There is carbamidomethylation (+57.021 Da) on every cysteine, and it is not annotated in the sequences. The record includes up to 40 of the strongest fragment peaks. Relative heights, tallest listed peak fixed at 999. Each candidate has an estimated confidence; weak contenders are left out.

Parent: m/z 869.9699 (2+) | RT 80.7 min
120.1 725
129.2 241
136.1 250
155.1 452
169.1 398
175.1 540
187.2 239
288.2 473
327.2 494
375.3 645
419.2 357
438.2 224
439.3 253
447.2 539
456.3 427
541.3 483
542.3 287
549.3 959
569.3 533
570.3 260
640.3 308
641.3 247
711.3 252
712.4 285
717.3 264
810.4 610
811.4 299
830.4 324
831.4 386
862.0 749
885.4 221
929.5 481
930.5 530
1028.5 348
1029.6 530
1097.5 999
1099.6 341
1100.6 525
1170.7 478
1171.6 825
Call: [+26.0157]-KGDEIAAVVLQVDAER (prob. 70%); or other (prob. 30%)
Explained peaks: 155.1 = b1; 175.1 = y1; 327.2 = b3; 375.3 = y3; 438.2 = b4-H2O; 439.3 = b4-NH3; 456.3 = b4; 541.3 = a5 or y10-H2O++; 569.3 = b5; 570.3 = b5 iso1; 640.3 = b6; 711.3 = b7; 717.3 = y6; 810.4 = b8; 811.4 = b8 iso1; 830.4 = y7; 929.5 = y8; 1028.5 = y9; 1099.6 = y10; 1170.7 = y11

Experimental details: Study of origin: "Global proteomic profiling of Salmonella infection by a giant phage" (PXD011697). The sample: organism: Salmonella enterica serovar Typhimurium; material: cells; medium: M9CA medium with glucose. Digestion enzyme: trypsin. Acquired on Orbitrap Fusion Lumos. Expect fragment mass errors of up to 0.5 m/z.